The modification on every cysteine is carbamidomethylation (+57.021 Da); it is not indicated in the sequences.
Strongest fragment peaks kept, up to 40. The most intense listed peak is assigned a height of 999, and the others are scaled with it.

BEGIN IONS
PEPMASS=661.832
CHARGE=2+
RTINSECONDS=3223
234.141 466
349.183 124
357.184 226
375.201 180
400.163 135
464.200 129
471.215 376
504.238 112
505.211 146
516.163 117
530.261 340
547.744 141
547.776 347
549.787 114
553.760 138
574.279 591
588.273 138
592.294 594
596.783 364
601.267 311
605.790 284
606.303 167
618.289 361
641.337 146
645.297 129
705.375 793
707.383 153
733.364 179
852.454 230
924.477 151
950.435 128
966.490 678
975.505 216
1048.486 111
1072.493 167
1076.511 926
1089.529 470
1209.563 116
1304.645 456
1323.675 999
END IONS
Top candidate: LDQNFIKDDSK
Confidence: 99%
Other contenders: nothing close
PTMs: none
Elemental formula: C57H91N15O21
Share of listed intensity explained: 52%
Bonds covered: 8 of 10
Protein match: Elongation factor Ts (tsf, A5FJI4)
Cleavage: one end was not made by the enzyme
Stretches of unproven order: S10-K11
Identified fragments: 234.141 = y2, 464.200 = y4, 592.294 = y5, 705.375 = y6, 852.454 = y7, 966.490 = y8, 547.776 = y9++, 1209.563 = y10, 471.215 = b4, 618.289 = b5, 1089.529 = b9, 574.279 = y5-H2O, 596.783 = y10-NH3++, 601.267 = b5-NH3, 1072.493 = b9-NH3, 375.201 = internal NFI

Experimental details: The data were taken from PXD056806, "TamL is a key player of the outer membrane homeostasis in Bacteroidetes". Sample from Flavobacterium johnsoniae. Recorded for this sample: medium: CYE medium. Proteolysis: trypsin. Instrument for these spectra: timsTOF Pro.